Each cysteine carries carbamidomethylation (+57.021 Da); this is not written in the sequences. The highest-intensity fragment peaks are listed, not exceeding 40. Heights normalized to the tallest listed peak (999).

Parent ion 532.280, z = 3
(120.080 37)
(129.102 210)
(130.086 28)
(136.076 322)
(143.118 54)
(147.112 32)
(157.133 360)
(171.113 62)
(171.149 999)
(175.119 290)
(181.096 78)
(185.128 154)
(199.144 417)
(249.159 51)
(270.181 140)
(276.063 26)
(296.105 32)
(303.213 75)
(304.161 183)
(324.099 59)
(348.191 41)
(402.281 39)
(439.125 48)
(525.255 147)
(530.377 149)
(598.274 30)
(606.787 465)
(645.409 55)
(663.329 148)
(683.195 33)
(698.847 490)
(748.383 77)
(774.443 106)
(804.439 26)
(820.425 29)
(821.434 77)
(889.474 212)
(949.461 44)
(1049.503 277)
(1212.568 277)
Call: VVAIYCDEDKVKR - near certain
Intensity explained: 87% | Bonds covered: 12 of 12 | Observed mass: 1593.818 Da | Order not fixed by the main ion series: none
Ion assignments: a_2 = 171.15, y_11++ = 698.85, y_9++ = 606.79, b_2 = 199.14, internal-AI-CO = 157.13, imm. Y = 136.08, y_1 = 175.12, y_8 = 1049.50, y_9 = 1212.57, y_7 = 889.47, internal-AI = 185.13, y_4 = 530.38, y_10++ = 663.33, y_8++ = 525.26, b_3 = 270.18, y_6 = 774.44, y_12++ = 748.38, y_2 = 303.21, internal-VA = 171.11, internal-YC = 324.10, y_5 = 645.41, internal-VA-CO = 143.12, internal-YCD = 439.13, internal-AIY = 348.19, y_3 = 402.28, internal-YC-CO = 296.11, y_9-NH3++ = 598.27, internal-CD = 276.06

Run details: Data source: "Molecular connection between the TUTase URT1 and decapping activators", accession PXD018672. The origin of the sample is Arabidopsis thaliana.